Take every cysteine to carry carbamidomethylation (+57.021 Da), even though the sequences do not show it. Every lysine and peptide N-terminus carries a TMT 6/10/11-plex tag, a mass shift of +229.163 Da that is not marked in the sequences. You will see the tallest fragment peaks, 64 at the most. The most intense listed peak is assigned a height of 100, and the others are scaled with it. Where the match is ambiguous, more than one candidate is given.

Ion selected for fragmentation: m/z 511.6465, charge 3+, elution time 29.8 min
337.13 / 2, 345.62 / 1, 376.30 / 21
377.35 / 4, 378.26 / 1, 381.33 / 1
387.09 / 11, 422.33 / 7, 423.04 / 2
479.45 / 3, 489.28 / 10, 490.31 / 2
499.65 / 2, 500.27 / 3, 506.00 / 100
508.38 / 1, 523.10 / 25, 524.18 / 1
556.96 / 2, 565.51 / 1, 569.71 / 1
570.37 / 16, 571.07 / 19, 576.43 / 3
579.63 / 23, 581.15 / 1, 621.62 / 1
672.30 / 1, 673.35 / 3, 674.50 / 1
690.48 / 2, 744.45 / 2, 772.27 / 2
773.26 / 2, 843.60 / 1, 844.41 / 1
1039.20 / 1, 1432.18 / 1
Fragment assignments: 376.30 y1 +K | 489.28 y2 +L | 576.43 y3 +S | 690.48 y4 +N | 673.35 b4 | 387.09 b5 2+ +V | 479.45 b7 2+ +AN | 523.10 b8 2+ +S | 579.63 b9 2+ +L | 570.37 b9-H2O 2+ | 506.00 p-H2O 3+ | 377.35 y1 isotope | 490.31 y2 isotope | 674.50 b4 isotope
Top hit: AIQMVANSLK
Assignment confidence: 99%
Mods: only the fixed ones | Precursor mass error: +1.0 ppm | Intensity explained: 80% | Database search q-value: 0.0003

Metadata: Organism of origin: Homo sapiens. Recorded for this sample: material: cell line lysate. The digest was prepared with trypsin. The instrument in this experiment was Orbitrap Fusion; ions were fragmented by CID. Fragment tolerance: 0.5 m/z.